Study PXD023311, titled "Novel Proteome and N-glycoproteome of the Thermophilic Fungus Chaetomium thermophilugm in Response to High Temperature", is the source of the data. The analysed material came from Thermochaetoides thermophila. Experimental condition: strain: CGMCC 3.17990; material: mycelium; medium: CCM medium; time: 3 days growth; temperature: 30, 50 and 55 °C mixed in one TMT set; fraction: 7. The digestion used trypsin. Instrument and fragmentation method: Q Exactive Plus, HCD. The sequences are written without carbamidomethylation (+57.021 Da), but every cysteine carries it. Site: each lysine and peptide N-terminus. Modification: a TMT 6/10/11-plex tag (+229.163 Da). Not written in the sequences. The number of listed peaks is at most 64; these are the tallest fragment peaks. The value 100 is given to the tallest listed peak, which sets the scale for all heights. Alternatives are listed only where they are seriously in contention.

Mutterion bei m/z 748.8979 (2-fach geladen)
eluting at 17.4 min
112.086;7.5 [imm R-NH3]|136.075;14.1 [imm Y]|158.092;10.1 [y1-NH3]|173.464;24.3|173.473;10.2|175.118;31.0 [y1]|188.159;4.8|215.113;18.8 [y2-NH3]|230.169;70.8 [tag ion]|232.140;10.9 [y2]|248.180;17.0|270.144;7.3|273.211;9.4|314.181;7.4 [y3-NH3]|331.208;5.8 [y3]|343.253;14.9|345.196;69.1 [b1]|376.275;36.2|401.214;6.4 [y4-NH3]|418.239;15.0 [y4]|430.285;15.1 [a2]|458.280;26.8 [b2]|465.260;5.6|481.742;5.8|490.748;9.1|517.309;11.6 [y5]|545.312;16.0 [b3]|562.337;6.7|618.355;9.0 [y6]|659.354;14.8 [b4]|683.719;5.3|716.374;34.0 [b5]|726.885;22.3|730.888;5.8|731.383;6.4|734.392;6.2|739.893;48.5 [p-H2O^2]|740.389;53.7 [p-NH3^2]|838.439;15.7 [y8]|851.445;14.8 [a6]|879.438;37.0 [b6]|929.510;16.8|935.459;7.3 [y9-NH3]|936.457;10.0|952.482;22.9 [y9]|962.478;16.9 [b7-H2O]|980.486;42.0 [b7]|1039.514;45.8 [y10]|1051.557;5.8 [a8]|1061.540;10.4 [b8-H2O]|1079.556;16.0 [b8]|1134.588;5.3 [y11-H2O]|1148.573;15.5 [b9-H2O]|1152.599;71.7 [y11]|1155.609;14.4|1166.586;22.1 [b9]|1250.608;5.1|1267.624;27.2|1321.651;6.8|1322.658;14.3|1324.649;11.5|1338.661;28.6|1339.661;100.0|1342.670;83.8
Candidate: DLSNGYTVSVGR 0.99
Modifications: only the fixed ones
Mass error: -1.4 ppm
Matched intensity: 62%
Cleavages seen: 11 of 11
Observed mass: 1495.781 Da
Order taken from the database: none